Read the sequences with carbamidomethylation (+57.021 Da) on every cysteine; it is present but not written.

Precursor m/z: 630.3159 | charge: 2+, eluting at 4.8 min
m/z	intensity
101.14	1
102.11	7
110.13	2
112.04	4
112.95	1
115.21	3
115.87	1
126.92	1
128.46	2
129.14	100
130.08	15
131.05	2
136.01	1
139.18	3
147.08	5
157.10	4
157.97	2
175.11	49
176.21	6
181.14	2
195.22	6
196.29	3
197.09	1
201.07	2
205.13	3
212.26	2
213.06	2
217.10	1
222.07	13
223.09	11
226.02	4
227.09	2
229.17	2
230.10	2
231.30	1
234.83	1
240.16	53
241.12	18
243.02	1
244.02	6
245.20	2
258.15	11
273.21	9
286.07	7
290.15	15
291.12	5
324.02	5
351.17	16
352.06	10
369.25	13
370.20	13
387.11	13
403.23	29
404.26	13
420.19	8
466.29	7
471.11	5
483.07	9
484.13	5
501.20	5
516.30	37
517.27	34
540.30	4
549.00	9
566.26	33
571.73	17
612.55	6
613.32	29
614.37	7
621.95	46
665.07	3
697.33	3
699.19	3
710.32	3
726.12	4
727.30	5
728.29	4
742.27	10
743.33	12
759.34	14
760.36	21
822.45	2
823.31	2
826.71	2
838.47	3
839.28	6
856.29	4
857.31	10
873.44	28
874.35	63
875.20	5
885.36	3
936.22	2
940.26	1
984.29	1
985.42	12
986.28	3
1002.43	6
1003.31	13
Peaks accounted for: 102.11 (a1) | 157.10 (y1-H2O) | 175.11 (y1) | 230.10 (a2) | 240.16 (b2-H2O) | 258.15 (b2) | 290.15 (y2) | 369.25 (b3-H2O) | 387.11 (b3) | 403.23 (y3) | 483.07 (b4-H2O) | 501.20 (b4) | 516.30 (y4) | 566.26 (y9^2) | 613.32 (y5-H2O) | 727.30 (b6-NH3) | 742.27 (y6-NH3) | 759.34 (y6) | 857.31 (b7) | 873.44 (y7) | 985.42 (y8-NH3) | 986.28 (y8-NH3 iso1) | 1002.43 (y8)
Assignment: EKENQDLLDR, probability 0.99
Elemental formula: C51H86N16O21 | Intensity explained: 39% | Bonds covered: 8 of 9 | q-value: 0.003 | Order not shown by the fragments: Q5-D6

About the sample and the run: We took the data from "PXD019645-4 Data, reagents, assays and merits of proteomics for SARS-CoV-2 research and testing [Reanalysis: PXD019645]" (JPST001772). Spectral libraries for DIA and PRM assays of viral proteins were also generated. Proteins were proteolysed with trypsin. For these measurements the instrument was Orbitrap Fusion Lumos. MS2 resolution: low (0.5 m/z tolerance).